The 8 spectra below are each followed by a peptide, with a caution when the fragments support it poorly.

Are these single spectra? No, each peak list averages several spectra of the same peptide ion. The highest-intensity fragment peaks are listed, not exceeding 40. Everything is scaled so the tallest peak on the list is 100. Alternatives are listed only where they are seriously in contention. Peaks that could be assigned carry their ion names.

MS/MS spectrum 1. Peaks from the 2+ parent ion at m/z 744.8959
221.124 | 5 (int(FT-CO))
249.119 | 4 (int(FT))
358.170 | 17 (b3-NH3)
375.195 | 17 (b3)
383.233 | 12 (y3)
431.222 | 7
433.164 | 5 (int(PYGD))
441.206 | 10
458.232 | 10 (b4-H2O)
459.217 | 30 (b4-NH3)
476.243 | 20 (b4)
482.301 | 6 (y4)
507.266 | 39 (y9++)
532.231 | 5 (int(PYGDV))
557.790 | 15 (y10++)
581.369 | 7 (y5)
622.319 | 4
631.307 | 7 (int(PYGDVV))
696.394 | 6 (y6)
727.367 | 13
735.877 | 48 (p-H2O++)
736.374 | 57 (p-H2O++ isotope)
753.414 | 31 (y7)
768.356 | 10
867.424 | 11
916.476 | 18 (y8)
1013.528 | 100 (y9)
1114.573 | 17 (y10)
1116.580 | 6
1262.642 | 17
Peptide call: QVFTPYGDVVHVK - firm, 99%
Calculated monoisotopic mass: 1487.7773 Da

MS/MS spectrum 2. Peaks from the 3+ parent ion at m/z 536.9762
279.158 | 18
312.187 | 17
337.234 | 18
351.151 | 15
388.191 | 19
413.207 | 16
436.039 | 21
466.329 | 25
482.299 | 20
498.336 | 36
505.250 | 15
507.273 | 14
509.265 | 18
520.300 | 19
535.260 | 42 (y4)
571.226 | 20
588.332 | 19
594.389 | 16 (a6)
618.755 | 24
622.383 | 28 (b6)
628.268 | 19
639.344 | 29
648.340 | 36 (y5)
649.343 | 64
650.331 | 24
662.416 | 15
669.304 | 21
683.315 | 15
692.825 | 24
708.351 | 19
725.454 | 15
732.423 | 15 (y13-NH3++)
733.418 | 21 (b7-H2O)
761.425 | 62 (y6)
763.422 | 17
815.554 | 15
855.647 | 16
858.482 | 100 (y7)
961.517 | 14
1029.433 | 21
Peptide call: QILPGLEPLLSC(cam)LR - good, 90%
Calculated monoisotopic mass: 1607.9069 Da

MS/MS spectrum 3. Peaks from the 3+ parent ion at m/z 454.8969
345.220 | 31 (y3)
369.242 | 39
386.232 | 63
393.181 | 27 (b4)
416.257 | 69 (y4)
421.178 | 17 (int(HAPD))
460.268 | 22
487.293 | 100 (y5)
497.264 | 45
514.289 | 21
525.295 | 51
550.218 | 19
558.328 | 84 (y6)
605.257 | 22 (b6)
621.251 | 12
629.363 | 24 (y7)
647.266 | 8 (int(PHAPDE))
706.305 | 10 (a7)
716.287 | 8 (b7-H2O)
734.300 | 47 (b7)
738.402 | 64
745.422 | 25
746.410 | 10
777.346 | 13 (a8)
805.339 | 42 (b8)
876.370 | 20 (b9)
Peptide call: SPHAPDEAAAAVAR - firm, 99%
Calculated monoisotopic mass: 1361.6688 Da

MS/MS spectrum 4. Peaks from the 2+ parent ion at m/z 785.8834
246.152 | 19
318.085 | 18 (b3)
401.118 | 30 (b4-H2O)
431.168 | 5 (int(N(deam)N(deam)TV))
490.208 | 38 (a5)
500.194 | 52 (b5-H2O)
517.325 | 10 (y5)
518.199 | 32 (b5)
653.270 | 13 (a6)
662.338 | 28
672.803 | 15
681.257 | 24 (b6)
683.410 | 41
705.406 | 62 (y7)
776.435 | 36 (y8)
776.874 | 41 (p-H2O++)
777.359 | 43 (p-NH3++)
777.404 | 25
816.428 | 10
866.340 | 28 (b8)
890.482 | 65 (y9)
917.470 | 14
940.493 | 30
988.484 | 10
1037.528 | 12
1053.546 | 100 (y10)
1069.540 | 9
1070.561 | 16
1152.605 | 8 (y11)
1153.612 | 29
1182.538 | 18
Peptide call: SN(deam)N(deam)TVYNATSTGIVK - firm, 99%
Calculated monoisotopic mass: 1569.7522 Da; Protein match: Cytochrome f (petA, P46617)

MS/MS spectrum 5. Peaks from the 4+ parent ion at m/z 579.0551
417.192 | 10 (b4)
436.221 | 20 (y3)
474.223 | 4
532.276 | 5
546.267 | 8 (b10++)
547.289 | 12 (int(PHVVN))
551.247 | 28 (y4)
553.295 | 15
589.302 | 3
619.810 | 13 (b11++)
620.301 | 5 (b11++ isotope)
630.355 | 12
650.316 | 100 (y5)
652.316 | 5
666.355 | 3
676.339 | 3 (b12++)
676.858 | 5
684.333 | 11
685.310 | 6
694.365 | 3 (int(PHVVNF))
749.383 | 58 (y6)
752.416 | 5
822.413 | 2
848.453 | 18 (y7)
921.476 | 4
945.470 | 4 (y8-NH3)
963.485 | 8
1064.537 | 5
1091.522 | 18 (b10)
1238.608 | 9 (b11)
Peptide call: SSELQPHVVNFLNVVVDNFR - good, 90%
Calculated monoisotopic mass: 2312.1913 Da

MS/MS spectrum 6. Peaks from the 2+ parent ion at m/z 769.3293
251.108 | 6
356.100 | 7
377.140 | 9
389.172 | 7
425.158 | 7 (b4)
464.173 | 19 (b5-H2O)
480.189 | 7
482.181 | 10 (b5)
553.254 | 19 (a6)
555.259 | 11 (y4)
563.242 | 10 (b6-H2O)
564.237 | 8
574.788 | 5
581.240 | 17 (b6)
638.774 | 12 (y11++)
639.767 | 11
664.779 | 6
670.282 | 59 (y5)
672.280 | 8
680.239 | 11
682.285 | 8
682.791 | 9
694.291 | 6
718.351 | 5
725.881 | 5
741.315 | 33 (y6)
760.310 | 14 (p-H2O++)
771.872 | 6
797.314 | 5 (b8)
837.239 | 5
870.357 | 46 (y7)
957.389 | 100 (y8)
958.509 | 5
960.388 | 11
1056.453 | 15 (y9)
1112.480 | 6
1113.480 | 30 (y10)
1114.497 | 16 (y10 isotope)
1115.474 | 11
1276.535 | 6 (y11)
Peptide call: SSSYGVSEAN(deam)EHNR - good, 90%; SSSYGVSEANEHN(deam)R - speculative, 10%
Calculated monoisotopic mass: 1536.6441 Da

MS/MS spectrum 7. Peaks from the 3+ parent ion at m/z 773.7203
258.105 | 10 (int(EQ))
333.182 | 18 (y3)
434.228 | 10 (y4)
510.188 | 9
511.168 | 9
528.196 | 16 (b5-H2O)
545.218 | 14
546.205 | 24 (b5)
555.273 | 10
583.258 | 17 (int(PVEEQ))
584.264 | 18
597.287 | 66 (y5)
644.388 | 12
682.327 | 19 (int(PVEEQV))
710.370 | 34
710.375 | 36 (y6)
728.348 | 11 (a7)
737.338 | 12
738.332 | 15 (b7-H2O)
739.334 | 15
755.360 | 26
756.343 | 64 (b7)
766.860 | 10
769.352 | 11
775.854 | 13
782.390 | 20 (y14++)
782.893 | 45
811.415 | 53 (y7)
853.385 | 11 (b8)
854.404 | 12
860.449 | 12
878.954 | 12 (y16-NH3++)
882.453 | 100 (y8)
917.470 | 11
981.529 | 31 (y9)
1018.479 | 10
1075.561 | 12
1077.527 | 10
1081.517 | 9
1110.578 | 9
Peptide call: QSQSN(deam)PLPVEEQVATIYTGTR - tentative, 45%; QSQ(deam)SNPLPVEEQVATIYTGTR - speculative, 20%; Q(deam)SQSNPLPVEEQVATIYTGTR - speculative, 15%; QSQSNPLPVEEQ(deam)VATIYTGTR - speculative, 15%
Protein match: ATP synthase subunit alpha, chloroplastic (atpA, P05022)

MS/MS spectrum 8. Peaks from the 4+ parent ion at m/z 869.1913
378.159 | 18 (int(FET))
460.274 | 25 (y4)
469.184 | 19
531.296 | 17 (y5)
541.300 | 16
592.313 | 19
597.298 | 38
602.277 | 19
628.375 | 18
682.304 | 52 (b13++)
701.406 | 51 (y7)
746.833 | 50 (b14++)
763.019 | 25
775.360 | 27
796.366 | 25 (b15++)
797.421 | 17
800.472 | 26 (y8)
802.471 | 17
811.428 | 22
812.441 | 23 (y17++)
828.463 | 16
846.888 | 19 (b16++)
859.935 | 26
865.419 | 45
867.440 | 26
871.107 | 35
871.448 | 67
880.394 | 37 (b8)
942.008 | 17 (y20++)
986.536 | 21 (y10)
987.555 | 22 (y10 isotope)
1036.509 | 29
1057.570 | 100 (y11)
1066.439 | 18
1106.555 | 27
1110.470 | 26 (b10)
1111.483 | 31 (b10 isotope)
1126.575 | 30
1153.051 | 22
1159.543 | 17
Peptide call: TPGHPENFETPGVEVTTGPLGQ(deam)GIAN(deam)AVGLALAEK - good, 90%
Calculated monoisotopic mass: 3472.7362 Da; Protein match: Transketolase, chloroplastic (Q7SIC9)

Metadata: The biological source of the sample is Zea mays. The technique used to fragment the peptides was CID.